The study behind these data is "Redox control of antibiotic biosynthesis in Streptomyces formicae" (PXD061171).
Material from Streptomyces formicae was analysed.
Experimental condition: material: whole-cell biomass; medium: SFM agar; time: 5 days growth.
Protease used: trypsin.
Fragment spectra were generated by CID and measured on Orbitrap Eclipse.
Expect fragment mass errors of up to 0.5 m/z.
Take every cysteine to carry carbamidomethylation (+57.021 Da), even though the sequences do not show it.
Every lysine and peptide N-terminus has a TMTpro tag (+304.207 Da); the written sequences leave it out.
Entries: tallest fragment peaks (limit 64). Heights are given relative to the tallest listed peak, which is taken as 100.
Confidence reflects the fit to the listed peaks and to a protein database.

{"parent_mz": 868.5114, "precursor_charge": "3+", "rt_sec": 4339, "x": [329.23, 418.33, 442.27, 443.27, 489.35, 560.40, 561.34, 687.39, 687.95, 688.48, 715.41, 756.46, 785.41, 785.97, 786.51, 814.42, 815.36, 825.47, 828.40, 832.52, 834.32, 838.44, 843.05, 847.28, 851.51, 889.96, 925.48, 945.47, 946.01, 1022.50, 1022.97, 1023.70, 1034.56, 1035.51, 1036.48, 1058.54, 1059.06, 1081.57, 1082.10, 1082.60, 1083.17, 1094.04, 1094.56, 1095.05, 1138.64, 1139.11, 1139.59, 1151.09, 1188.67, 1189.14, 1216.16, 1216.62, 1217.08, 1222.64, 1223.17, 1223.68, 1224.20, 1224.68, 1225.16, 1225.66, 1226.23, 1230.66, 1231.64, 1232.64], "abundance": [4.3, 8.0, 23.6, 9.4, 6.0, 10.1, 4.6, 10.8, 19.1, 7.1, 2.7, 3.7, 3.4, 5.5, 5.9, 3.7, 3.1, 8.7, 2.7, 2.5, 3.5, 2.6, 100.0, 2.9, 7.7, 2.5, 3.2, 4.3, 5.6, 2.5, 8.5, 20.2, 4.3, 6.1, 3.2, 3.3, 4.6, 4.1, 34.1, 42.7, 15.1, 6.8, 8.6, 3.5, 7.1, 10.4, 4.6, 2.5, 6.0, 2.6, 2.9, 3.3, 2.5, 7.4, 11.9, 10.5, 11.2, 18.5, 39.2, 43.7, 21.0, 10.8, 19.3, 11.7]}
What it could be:
1. LAAPVANKPVGYVSADIPGR - 99%
Modified residues: only the fixed ones | Theoretical neutral mass: 2602.5092 Da | Cleavages seen: 9 of 19 | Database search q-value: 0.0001 | From protein: 5'-nucleotidase (KY5_3801c, A0A291QAT5) | Location: 397-416 | Species: Streptomyces formicae | Order not fixed by the main ion series: P4-V5, A6-K8, P9-V10, G11-Y12, S14-D16, P18-R20
Ions assigned: 1082.10 -> b16++; 442.27 -> y4+; 687.39 -> b8++; 1230.66 -> y12+; 560.40 -> b3+; 443.27 -> y4+ isotope; 1022.97 -> y17++; 418.33 -> b1+; 561.34 -> b3+ isotope; 329.23 -> y3+; 1034.56 -> y10+; 756.46 -> b5+; 814.42 -> y8+; 715.41 -> y7+